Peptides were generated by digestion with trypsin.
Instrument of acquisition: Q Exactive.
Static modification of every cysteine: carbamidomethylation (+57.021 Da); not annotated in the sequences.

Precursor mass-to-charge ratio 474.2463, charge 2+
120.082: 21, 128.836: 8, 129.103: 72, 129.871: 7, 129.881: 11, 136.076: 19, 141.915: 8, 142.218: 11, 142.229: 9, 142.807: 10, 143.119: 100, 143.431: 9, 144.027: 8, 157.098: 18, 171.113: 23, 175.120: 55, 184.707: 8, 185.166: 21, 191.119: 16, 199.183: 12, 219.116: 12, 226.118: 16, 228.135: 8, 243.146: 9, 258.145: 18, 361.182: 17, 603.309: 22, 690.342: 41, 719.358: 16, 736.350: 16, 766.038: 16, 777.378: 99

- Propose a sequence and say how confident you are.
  {"GLSSEIADR": "99%"}

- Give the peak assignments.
  143.12 (a2) | 171.11 (b2) | 175.12 (y1) | 258.15 (b3) | 361.18 (y3) | 603.31 (y5) | 690.34 (y6) | 777.38 (y7)